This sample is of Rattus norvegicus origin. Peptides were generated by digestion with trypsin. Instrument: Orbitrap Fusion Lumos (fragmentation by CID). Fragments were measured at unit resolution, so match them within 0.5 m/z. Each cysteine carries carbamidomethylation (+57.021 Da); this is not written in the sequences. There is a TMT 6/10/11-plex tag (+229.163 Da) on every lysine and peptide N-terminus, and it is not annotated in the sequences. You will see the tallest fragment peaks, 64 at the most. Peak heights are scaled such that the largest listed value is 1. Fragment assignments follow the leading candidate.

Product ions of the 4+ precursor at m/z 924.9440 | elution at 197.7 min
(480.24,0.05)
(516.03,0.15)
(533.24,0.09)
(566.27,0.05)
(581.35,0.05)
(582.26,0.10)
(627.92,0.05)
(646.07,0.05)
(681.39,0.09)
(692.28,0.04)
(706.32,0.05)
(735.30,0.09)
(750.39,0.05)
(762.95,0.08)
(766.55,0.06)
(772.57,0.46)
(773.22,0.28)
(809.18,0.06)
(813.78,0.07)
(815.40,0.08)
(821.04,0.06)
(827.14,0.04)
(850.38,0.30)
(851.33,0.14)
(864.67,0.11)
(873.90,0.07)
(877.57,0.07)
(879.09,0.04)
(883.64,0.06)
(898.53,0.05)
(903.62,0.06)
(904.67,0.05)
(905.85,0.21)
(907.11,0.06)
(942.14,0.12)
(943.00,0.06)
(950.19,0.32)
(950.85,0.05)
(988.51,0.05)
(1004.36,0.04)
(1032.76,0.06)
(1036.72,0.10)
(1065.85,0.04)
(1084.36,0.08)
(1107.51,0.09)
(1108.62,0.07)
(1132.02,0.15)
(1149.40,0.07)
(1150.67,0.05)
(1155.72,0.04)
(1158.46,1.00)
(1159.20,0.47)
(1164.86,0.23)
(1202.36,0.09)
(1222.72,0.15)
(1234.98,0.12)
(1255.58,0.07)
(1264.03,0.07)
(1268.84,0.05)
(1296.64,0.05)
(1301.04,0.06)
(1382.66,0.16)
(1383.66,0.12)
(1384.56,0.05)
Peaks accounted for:
516.03,y5++
681.39,y8++ +AEM
762.95,y9++ +Y
942.14,y12++ +EQT
1158.46,y16++
772.57,y16+++
950.19,y20+++
735.30,b4
850.38,b5 +D
1107.51,b7 +PC
1036.72,b15++
1382.66,b9 or b21++
851.33,b5 isotope
1108.62,b7 isotope
Peptide call: DFGWDPCFQPDGYEQTYAEMPKAEK [firm]
Chemical formula: C159[13C]12H245N34[15N]3O50S2
Monoisotopic mass: 3695.7521 Da
Error: -1.4 ppm
Matched intensity: 43%
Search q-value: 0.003
Protein match: Inosine triphosphate pyrophosphatase (Itpa, D3ZW55)
Location: 148-172
Precursor neutral mass: 3695.747 Da